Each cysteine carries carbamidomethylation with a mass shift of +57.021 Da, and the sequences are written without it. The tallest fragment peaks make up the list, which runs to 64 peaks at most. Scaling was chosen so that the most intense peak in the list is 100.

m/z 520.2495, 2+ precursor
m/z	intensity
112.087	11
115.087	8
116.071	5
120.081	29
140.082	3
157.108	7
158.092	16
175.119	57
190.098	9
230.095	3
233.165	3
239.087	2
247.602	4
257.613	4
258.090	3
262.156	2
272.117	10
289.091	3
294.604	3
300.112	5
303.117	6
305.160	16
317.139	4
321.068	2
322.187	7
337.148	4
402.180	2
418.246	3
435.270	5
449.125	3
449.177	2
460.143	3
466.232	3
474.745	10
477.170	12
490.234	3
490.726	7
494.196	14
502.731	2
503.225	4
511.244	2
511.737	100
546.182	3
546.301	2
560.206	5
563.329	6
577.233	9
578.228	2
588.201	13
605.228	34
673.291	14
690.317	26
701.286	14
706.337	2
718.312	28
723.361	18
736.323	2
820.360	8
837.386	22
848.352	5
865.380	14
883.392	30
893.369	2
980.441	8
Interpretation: RCCQLFR
Confidence: 0.99
Elemental formula: C42H70N16O11S2; Calculated monoisotopic mass: 1038.4851 Da; Mass error: -0.7 ppm; Bond coverage: 6 of 6; Measured neutral mass: 1038.484 Da; Residues whose order the peaks leave open: none
What each peak is:
112.087,R-17 immonium
120.081,F immonium
157.108,y1-18
158.092,y1-17
175.119,y1
294.604,b4-17(2+)
300.112,b2-17
303.117,b4(2+)
305.160,y2-17
317.139,b2
321.068,internal CC
322.187,y2
402.180,internal CQL
418.246,y3-17
435.270,y3
449.125,internal CCQ
449.177,a3
460.143,b3-17
477.170,b3
511.244,parent-18(2+)
511.737,parent-17(2+)
546.301,y4-17
563.329,y4
577.233,a4
588.201,b4-17
605.228,b4
690.317,a5
701.286,b5-17
706.337,y5-17
718.312,b5
723.361,y5
837.386,a6
848.352,b6-17
865.380,b6
883.392,y6

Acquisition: Recorded for this sample: run type: standard. Fragmentation type: HCD. Origin: chemical peptide synthesis.